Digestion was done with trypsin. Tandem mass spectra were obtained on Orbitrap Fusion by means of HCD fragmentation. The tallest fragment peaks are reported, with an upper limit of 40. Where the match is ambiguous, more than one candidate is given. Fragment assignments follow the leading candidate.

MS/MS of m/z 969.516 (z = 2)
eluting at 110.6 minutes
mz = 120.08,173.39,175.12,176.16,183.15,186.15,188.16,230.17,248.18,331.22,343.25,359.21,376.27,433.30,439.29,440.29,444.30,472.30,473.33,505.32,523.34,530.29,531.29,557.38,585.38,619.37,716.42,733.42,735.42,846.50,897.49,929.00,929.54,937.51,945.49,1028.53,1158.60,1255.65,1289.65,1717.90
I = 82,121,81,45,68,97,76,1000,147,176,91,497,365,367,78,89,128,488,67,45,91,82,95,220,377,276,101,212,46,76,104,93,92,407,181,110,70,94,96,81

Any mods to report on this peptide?
Yes, record a TMT 6/10/11-plex tag on the N-terminus, oxidation on M7 and a TMT 6/10/11-plex tag on K12.

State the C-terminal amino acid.
That is lysine (K).

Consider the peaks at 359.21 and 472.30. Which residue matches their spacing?
The spacing comes out at 113.09. That corresponds to leucine or isoleucine (L/I), residue mass 113.08.

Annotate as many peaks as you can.
* 376.27 = y1
* 433.30 = y2
* 619.37 = y3
* 733.42 = y4
* 846.50 = y5
* 359.21 = b1
* 472.30 = b2
* 585.38 = b3
* 716.42 = b4
* 945.49 = b6
* 929.54 = y6-CH4SO
* 1158.60 = y8-CH4SO
* 1289.65 = y9-CH4SO
* 1028.53 = b7-CH4SO
* 1255.65 = b9-CH4SO
* 331.22 = a1
* 444.30 = a2
* 557.38 = a3
* 937.51 = prec-CH4SO(2+)
* 230.17 = whole tag

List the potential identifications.
(+229.16)-ELIMNDM(+15.99)LNWGK(+229.16) (confidence 99%)